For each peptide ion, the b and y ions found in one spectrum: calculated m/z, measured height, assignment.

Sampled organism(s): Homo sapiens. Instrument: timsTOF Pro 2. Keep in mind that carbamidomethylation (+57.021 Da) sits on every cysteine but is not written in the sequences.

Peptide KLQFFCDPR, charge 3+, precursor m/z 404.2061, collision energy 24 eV
272.172	999	y2+
370.245	210	b3+
387.199	147	y3+
517.313	342	b4+
547.229	412	y4+
664.382	280	b5+
694.298	77	y5+

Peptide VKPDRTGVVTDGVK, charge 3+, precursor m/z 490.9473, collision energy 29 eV
246.181	152	y2+
303.203	348	y3+
349.203	259	b6++
516.296	980	y10++
519.277	133	y5+
573.809	234	y11++
613.330	177	b12++
618.346	76	y6+
622.336	999	y12++
686.383	158	y13++
697.399	272	b6+
717.414	139	y7+
754.421	63	b7+
774.436	322	y8+
875.483	139	y9+
1225.654	386	b12+

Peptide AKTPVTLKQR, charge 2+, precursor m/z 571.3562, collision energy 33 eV
200.139	115	b2+
301.187	383	b3+
303.178	118	y2+
398.240	251	b4+
431.272	158	y3+
544.357	283	y4+
598.356	36	b6+
645.404	605	y5+
711.440	97	b7+
744.473	43	y6+
841.525	999	y7+
942.573	240	y8+

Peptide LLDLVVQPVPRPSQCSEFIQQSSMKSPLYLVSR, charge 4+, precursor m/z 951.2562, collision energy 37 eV
342.202	639	b3+
455.286	662	b4+
554.355	999	b5+
653.423	360	b6+
664.408	534	b12++
781.482	465	b7+
934.536	267	y8+
942.506	325	y16++
977.603	116	b9+
1050.543	732	y18++
1193.671	674	y10+
1367.735	337	y12+